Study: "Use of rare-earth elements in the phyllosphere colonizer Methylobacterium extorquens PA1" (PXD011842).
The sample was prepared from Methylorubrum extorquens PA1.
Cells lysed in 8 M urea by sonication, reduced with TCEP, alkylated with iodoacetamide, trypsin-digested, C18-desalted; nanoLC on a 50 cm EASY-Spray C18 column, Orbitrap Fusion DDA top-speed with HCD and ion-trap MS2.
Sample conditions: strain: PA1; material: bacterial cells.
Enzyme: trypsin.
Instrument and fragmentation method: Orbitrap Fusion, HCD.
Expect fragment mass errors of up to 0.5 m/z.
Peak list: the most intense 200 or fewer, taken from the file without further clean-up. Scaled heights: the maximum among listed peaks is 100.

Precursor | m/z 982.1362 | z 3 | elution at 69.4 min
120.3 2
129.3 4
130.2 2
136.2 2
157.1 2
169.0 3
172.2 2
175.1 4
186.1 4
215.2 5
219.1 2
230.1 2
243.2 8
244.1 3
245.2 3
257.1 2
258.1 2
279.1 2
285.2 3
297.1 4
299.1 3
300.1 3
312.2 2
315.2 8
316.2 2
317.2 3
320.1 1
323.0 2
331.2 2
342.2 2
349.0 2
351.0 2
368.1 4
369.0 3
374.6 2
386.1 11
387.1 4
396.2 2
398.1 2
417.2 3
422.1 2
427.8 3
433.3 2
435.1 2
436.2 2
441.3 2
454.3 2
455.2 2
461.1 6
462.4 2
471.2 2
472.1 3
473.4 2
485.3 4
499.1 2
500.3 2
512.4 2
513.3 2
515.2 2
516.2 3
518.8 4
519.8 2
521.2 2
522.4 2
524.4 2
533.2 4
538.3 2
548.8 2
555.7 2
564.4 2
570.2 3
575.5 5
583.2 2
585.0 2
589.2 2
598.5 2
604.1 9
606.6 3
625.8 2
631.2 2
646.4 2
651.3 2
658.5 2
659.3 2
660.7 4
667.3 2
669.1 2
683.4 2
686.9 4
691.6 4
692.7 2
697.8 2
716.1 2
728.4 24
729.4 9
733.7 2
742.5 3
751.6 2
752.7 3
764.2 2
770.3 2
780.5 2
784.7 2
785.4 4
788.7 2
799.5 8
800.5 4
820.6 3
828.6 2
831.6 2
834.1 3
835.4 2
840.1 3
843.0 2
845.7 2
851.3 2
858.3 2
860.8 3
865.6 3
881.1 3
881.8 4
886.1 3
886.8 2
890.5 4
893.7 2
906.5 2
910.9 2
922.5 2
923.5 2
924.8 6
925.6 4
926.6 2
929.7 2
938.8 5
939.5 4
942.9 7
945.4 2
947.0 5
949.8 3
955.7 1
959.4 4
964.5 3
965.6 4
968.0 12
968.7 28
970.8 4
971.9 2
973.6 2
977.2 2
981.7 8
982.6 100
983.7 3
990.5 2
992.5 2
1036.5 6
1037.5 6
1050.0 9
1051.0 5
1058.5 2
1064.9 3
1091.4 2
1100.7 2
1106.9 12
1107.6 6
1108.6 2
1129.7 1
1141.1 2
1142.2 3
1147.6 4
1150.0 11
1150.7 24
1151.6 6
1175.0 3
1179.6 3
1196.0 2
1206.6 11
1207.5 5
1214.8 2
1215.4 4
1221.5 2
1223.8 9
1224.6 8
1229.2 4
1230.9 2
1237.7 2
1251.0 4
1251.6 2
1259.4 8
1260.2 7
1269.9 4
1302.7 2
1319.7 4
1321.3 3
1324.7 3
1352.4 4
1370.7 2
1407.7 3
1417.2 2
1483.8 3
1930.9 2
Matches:
* IEGQAFSNYSSYDYLGLNGHPAVSGAAR | 0.99
Mods: none
Chemical formula: C130H190N36O43
Error: +2.7 ppm
Bonds covered: 21 of 27
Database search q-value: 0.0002
Species: Methylorubrum extorquens
Stretches of unproven order: I1-E2, D13-Y14, P21-V23, S24-G25
Explained peaks:
157.1 y1-H2O
175.1 y1
215.2 a2
243.2 b2
300.1 b3
317.2 y3
433.3 y9++
461.1 y5
518.8 y11++
575.5 y12++
604.1 y13++
646.4 b6
728.4 y8
729.4 y8 isotope
799.5 y16++
881.1 y17++
922.5 y10
924.8 y18++
968.0 y19++
992.5 b9-H2O
1036.5 y11
1050.0 y20++
1106.9 y21++
1150.0 y22++
1206.6 y13
1207.5 y13 isotope
1223.8 y23++
1259.4 y24++
1319.7 y14